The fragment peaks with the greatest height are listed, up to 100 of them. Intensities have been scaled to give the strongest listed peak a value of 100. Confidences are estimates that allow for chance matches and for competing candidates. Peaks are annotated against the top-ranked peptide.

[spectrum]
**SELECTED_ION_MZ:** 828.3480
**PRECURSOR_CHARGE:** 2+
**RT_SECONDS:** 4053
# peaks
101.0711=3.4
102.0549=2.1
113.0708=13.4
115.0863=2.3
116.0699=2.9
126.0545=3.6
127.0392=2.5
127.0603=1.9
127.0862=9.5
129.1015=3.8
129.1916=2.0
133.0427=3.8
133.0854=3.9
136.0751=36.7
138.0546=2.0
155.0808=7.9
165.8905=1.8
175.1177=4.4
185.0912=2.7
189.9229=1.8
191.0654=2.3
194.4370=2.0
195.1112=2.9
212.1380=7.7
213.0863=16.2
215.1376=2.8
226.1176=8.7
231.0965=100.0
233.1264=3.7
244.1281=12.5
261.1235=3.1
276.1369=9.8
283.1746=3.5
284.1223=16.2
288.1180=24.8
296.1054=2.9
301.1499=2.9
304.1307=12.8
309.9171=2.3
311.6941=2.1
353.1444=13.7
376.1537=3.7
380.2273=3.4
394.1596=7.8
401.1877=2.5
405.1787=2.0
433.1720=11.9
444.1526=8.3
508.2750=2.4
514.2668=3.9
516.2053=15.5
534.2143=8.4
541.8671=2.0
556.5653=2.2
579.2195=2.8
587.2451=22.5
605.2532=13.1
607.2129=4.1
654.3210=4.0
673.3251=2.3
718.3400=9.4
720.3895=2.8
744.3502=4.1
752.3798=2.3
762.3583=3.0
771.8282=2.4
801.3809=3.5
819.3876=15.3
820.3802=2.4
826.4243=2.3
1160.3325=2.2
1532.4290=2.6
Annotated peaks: 231.0965 y2 +PD, 394.1596 y3 +Y, 304.1307 b2 +[Carbamidomethyl]-M[Oxidation]V, 433.1720 b3 +E, 534.2143 b4 +T, 605.2532 b5 +A, 718.3400 b6 +L, 819.3876 b7 +T, 213.0863 y2-H2O, 607.2129 y5-H2O, 516.2053 b4-H2O, 587.2451 b5-H2O, 801.3809 b7-H2O, 276.1369 a2, 405.1787 a3, 215.1376 int LT, 233.1264 int YP-CO, 261.1235 int YP, 284.1223 int PDA, 444.1526 int PDAC[Carbamidomethyl], 102.0549 imm. E, 133.0427 imm. C(cam), 136.0751 imm. Y
Suggested sequence: [Carbamidomethyl]-M[Oxidation]VETALTPDAC[Carbamidomethyl]YPD
Conf.: favoured
Also possible: n/a

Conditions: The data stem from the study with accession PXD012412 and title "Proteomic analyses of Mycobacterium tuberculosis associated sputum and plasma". The study's record names Mycobacterium tuberculosis and Homo sapiens. Recorded for this sample: extract: FASP tryptic digest. Proteins were proteolysed with trypsin. Acquisition: HCD on Q Exactive.